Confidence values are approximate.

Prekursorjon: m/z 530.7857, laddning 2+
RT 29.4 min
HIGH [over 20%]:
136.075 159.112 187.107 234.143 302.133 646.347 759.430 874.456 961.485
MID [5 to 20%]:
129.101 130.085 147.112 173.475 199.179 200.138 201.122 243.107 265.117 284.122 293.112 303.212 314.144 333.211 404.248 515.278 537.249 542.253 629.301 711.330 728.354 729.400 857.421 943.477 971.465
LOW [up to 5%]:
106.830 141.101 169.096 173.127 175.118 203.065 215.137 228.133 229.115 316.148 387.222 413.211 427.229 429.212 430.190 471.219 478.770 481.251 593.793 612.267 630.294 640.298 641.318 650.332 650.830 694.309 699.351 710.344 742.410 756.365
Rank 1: VSDLNQAVSK
ID confidence: 0.99
Calculated mass: 1059.5560 Da
Precursor error: +0.8 ppm
Matched intensity: 75%
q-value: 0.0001
From protein: Desmin (H4Q32_011882, A0ABQ8MKH9)
Residues: 301-310
Measured neutral mass: 1059.557 Da
Ions assigned:
147.11	y1
234.14	y2
333.21	y3
404.25	y4
646.35	y6
759.43	y7
874.46	y8
961.49	y9
481.25	y9 2+
187.11	b2
302.13	b3
728.35	b7
129.10	y1-H2O
130.09	y1-NH3
387.22	y4-NH3
515.28	y5-NH3
742.41	y7-NH3
943.48	y9-H2O
169.10	b2-H2O
284.12	b3-H2O
710.34	b7-H2O
711.33	b7-NH3
159.11	a2
200.14	internal-LN-CO
201.12	internal-DL-CO
203.07	internal-SD
228.13	internal-LN
229.12	internal-DL
243.11	internal-NQ
314.14	internal-NQA
316.15	internal-SDL
413.21	internal-NQAV
427.23	internal-LNQA
430.19	internal-SDLN
471.22	internal-DLNQ

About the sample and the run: The sample material stems from Labeo rohita. Sample conditions: material: intestine tissue; treatment: vehicle (PBS injection); time: 48 hours post infection. The sample was digested using trypsin. Recorded with HCD fragmentation (instrument: Orbitrap Fusion).